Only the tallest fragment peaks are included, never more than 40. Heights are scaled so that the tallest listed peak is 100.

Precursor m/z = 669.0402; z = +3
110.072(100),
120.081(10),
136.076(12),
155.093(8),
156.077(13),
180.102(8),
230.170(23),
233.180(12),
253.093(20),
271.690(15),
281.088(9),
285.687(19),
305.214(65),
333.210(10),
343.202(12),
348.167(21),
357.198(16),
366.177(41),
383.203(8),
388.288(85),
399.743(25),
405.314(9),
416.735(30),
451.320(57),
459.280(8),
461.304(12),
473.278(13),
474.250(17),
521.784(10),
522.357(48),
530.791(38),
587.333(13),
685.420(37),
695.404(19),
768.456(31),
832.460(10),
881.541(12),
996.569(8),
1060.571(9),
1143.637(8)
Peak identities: [(451.320, "y1 +K[TMTpro]"), (522.357, "y2 +A"), (685.420, "y3 +Y"), (832.460, "y4 +M[Oxidation]"), (416.735, "y4(2+)"), (366.177, "b3 +LDH"), (399.743, "b4(2+) +K[TMTpro]"), (473.278, "b5(2+) +F"), (1060.571, "b6 +D"), (530.791, "b6(2+)"), (587.333, "b7(2+) +L"), (768.456, "y4-CH4SO"), (881.541, "y5-CH4SO"), (996.569, "y6-CH4SO"), (1143.637, "y7-CH4SO"), (348.167, "b3-H2O"), (521.784, "b6-H2O(2+)"), (253.093, "DH internal"), (695.404, "K[TMTpro]FD internal"), (110.072, "H immonium"), (120.081, "F immonium"), (136.076, "Y immonium"), (305.214, "intact tag")]
Interpretation: LDHK[TMTpro]FDLM[Oxidation]YAK[TMTpro] - 99%
Molecular formula: C80[13C]14H147N17[15N]4O24S
Calculated monoisotopic mass: 2004.1000 Da
Bond coverage: 8 of 10
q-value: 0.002
Measured neutral mass: 2004.099 Da
Order taken from the database: L1-H3

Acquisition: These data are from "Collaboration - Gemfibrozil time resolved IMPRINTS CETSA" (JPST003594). The analysed material came from Homo sapiens. Sample conditions: strain: PC3; fraction: 12. Protein digestion was performed with trypsin. Fragmentation by HCD; spectra measured on Q Exactive.